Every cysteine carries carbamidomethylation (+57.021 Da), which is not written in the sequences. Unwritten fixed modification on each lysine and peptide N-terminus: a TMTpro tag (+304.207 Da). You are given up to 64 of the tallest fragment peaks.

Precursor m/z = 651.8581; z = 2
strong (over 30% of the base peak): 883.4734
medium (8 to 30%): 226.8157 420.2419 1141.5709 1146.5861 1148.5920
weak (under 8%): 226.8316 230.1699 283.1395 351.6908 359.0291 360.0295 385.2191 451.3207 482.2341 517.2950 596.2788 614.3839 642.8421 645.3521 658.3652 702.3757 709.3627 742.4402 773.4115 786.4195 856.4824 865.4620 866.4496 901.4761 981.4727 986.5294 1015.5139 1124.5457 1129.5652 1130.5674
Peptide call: DPQGAQNLR 99%
PTMs: only the fixed ones; Formula: C48[13C]7H92N16[15N]2O18; Calculated mass: 1301.7013 Da; Error: +0.3 ppm; Explained intensity: 61%; Bond coverage: 7 of 8; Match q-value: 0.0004; Organism: Bdellovibrio bacteriovorus; Stretches of unproven order: L8-R9
Annotation: y6+ = 658.3652, y7+ = 786.4195, y8+ = 883.4734, b1+ = 420.2419, b2+ = 517.2950, b3+ = 645.3521, b4+ = 702.3757, b5+ = 773.4115, b6+ = 901.4761, b7+ = 1015.5139, y3-NH3+ = 385.2191, y8-NH3+ = 866.4496, PQG internal = 283.1395, PQGAQ internal = 482.2341, PQGAQN internal = 596.2788

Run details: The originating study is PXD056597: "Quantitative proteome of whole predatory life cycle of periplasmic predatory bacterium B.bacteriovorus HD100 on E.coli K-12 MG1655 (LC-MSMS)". The sample analysed here came from Bdellovibrio bacteriovorus HD100. Conditions of this sample: strain: HD100 and K-12 MG1655; material: cell pellet; genotype: wild type; medium: Ca/HEPES buffer. The sample was digested using trypsin. The mass spectrometer was Orbitrap Fusion Lumos.